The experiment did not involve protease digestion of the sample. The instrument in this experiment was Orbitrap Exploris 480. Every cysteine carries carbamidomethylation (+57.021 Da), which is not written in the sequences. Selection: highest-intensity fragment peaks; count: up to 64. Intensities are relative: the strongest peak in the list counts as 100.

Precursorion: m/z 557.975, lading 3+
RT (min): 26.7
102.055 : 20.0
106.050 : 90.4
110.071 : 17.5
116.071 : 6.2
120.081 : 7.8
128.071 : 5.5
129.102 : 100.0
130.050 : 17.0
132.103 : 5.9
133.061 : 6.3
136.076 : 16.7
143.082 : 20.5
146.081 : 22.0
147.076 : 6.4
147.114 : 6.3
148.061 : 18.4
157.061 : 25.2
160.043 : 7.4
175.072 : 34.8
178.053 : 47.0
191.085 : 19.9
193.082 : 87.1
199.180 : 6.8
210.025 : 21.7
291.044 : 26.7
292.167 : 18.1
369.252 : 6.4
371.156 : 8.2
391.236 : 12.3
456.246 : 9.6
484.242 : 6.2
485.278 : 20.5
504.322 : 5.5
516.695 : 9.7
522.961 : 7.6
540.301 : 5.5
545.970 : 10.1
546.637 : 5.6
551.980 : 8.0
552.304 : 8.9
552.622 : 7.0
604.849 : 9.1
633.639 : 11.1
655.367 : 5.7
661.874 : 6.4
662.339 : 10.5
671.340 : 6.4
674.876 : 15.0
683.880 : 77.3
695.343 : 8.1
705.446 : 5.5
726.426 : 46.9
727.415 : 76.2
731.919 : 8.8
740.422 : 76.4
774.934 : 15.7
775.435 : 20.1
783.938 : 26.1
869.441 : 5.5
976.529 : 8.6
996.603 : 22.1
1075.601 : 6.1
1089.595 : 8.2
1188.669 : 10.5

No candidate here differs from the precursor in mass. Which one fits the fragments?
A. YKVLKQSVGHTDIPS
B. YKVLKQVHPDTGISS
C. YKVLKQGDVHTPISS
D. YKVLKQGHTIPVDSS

The answer is B.

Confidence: near certain, 98%
Interpreted peaks: 106.050 -> y1 | 110.071 -> Imm-H | 136.076 -> Imm-Y | 175.072 -> y2-H2O | 193.082 -> y2 | 292.167 -> b2 | 371.156 -> PDTG internal | 391.236 -> b3 | 484.242 -> PDTGI internal | 504.322 -> b4 | 552.304 -> precursor-NH3+++ | 604.849 -> b10++ | 655.367 -> b11++ | 674.876 -> b12-H2O++ | 683.880 -> b12++ | 740.422 -> b13++ | 774.934 -> b14-H2O++ | 775.435 -> b14-H2O++ iso1 | 783.938 -> b14++ | 996.603 -> b8